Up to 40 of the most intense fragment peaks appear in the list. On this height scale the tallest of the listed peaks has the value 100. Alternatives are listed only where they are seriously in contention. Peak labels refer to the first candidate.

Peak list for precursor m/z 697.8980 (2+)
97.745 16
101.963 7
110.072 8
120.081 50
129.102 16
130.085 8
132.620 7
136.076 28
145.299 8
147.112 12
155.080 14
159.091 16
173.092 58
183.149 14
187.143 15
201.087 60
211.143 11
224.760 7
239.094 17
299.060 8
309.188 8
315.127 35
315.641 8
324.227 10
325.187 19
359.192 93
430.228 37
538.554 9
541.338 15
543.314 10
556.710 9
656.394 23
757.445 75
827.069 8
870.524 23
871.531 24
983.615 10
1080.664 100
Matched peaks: 1080.664 y10, 359.192 y3, 757.445 y7, 201.087 b2, 173.092 a2, 430.228 y4, 315.127 b3, 871.531 y8 13C, 870.524 y8, 656.394 y6, 325.187 internal NPL, 129.102 y1-H2O, 183.149 internal PL-CO, 147.112 y1, 211.143 internal PL, 324.227 internal PLL, 543.314 y5, 983.615 y9, 130.085 y1-NH3
Best candidate: AENPLLTLLAPDK
Estimated confidence: 99%
Modifications: none; Elemental formula: C63H107N15O20; Calculated mass: 1393.7817 Da; Error: -0.2 ppm; Matched intensity: 71%; Bond coverage: 10 of 12; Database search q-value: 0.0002; Taxon: Flavobacterium johnsoniae; Stretches of unproven order: A1-E2, P11-D12

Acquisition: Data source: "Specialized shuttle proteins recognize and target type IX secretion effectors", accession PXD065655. The origin of the sample is Flavobacterium johnsoniae. Sample details: strain: CJ1827 (streptomycin-resistant derivative of ATCC 17061); material: cell lysate; medium: Casitone Yeast Extract (CYE); extract: anti-GFP co-immunoprecipitation after DSSO cross-linking. Proteins were subjected to digestion with trypsin. Measured on Q Exactive Plus. These are deconvoluted peaks, so an ion of higher charge, the precursor included, can appear at its 1+ m/z.